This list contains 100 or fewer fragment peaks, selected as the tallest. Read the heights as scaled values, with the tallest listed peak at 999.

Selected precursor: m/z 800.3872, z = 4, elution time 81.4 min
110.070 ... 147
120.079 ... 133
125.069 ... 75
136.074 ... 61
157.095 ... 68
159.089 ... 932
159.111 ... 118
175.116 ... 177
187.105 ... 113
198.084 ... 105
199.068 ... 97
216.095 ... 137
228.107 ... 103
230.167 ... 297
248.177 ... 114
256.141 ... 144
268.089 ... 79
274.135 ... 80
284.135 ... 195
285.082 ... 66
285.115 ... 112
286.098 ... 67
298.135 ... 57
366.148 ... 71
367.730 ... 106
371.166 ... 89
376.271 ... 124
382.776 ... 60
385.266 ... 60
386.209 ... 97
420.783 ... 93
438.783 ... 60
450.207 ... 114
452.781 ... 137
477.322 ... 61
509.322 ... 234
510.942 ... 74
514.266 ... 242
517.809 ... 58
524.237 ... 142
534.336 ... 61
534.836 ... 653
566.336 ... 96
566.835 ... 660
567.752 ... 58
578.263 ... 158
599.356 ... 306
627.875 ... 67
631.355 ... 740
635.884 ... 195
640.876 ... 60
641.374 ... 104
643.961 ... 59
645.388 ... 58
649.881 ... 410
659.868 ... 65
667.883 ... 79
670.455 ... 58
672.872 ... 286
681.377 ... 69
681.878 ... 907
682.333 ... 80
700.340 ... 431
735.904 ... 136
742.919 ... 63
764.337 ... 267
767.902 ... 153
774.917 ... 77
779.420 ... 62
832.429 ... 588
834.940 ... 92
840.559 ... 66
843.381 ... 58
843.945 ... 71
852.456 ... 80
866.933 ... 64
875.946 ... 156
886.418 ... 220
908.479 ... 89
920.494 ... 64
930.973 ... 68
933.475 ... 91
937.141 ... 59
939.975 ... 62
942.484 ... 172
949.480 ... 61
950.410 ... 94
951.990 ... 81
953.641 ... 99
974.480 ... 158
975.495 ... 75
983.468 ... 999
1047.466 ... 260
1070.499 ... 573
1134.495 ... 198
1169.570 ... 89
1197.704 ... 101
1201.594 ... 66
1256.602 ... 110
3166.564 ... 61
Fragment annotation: 175.12 is y1 | 450.21 is y3 | 578.26 is y4 | 764.34 is y5 | 950.41 is y6 | 1047.47 is y7 | 524.24 is y7++ | 1134.50 is y8 | 567.75 is y8++ | 367.73 is b2++ | 452.78 is b4++ | 509.32 is b5++ | 566.84 is b6++ | 631.36 is b7++ | 681.88 is b8++ | 774.92 is b9++ | 832.43 is b10++ | 875.95 is b11++ | 939.98 is b12++ | 386.21 is y3-CH4SO | 514.27 is y4-CH4SO | 700.34 is y5-CH4SO | 886.42 is y6-CH4SO | 983.47 is y7-CH4SO | 1070.50 is y8-CH4SO | 1169.57 is y9-CH4SO | 1256.60 is y10-CH4SO | 670.46 is b2-CH4SO | 840.56 is b4-CH4SO | 953.64 is b5-CH4SO | 1197.70 is b7-CH4SO | 672.87 is b8-H2O++ | 866.93 is b11-H2O++ | 930.97 is b12-H2O++ | 974.48 is b13-H2O++ | 274.14 is internal-SVS | 371.17 is internal-SPW | 159.09 is imm. W | 230.17 is intact tag
Peptide call: [TMT6plex]-M[Oxidation]K[TMT6plex]VAIDETWDSQSVSPWWQQM[Oxidation]R (99%)
Molecular formula: C136[13C]8H218N34[15N]2O42S2
Calculated mass: 3197.5680 Da
Mass error: -15.1 ppm
Share of listed intensity explained: 61%
Cleavages seen: 17 of 21
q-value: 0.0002
Species: Mus musculus
Order not fixed by the main ion series: M1-K2, V3-A4, S13-V14, Q20-M21

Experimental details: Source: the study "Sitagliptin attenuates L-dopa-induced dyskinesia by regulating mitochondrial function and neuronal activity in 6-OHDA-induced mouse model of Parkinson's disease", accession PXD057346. The sample was obtained from Mus musculus. Sample conditions: run type: fraction series; material: striatum; mixed conditions: vehicle + L-dopa and sitagliptin + L-dopa; fraction: fraction 07. Peptides were generated by digestion with trypsin. Mass spectrometer: Orbitrap Exploris 240. Fragmentation method: HCD.